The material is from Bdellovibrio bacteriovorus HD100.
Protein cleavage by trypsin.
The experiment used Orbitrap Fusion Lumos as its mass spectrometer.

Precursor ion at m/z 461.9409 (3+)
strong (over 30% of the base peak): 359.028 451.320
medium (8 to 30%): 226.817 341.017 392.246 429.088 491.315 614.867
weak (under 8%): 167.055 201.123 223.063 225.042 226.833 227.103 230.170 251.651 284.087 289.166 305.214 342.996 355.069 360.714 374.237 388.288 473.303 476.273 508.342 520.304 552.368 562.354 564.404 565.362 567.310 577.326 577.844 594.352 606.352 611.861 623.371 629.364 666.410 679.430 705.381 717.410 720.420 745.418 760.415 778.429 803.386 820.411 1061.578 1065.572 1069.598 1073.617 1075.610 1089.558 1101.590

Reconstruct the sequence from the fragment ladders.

Precursor: m/z 461.9409; charge: 3+; neutral mass: 1382.801 Da.

y ladder as read from the C-terminus, with water plus a proton (19.018) as the base:
y1 451.320: +432.302 = K(+304.21)
y2 564.404: +113.084 = L/I
y3 679.430: +115.026 = D
From the final y ion to the whole peptide (MH+): 704.38 = an open gap

b series | from N-terminus | start H+ (1.007):
b1 392.246: +391.239 = S with the terminal +304.21
b2 520.304: +128.058 = Q
b3 577.326: +57.022 = G
b4 705.381: +128.055 = Q
b5 820.411: +115.030 = D
Between the last b ion and the whole peptide (MH+ - H2O): 545.39 = a gap that may be K(+304.21) + L/I (this step gives no order)

The matching peptide is [+304.2071]-SQGQDLK[+304.2071]; 1382.801 Da is its calculated mass. The steps do not tell L from I, so the letters chosen there are not shown by the ladders.

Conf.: confident
Peak annotations: y_1 at 451.32; b_1 at 392.25; tag ion at 305.21; b_2 at 520.30; y_2 at 564.40; b_3 at 577.33; b_5 at 820.41; y_3 at 679.43; b_4 at 705.38; b_5-NH3 at 803.39